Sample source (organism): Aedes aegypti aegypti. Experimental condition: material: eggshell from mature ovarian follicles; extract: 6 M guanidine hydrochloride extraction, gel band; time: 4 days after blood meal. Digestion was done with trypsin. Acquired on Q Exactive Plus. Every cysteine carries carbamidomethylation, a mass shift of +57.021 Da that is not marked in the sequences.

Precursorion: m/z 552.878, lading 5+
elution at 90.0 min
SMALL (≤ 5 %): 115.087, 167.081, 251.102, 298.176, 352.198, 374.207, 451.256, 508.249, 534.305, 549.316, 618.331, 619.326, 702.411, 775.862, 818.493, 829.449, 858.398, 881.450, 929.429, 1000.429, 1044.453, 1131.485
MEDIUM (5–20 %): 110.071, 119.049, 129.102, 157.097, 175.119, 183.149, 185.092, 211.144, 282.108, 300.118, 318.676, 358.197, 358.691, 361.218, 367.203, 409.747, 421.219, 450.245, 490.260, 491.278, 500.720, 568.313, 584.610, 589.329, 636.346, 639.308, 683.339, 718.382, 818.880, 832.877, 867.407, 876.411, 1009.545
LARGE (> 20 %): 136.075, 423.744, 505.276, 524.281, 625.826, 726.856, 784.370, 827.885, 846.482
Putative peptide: KPSHVSPLYPSDSDDRLNIDYSVR [0.99]
Modified residues: none; Formula: C120H186N34O41; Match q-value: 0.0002; From protein: AAEL003110-PA (AaeL_AAEL003110, Q17GD7); Position in protein: 673-696; Stretches of unproven order: K1-S3, L17-I19, S22-V23
Annotation: y1+ = 175.119, y3+ = 361.218, y4+ = 524.281, y5+ = 639.308, y8++ = 490.260, y9++ = 568.313, y10++ = 625.826, y11++ = 683.339, y12++ = 726.856, y13++ = 784.370, y14++ = 827.885, y15++ = 876.411, y15+++ = 584.610, b3++ = 157.097, b4+ = 450.245, b5+ = 549.316, b6+ = 636.346, b6++ = 318.676, b7++ = 367.203, b8+ = 846.482, b8++ = 423.744, b9+ = 1009.545, b9++ = 505.276, y13-NH3++ = 775.862, y14-H2O++ = 818.880, y15-H2O++ = 867.407, b6-H2O+ = 618.331, b7-H2O++ = 358.197, b7-NH3++ = 358.691, b8-NH3+ = 829.449, int PS-H2O = 167.081, int PL-CO = 183.149, int PS = 185.092, int PL = 211.144, int YS = 251.102, int PSD-H2O = 282.108, int SPL = 298.176, int PSD = 300.118, int PLY = 374.207, int PSHV = 421.219, int PSHVS = 508.249, immonium H = 110.071, immonium Y = 136.075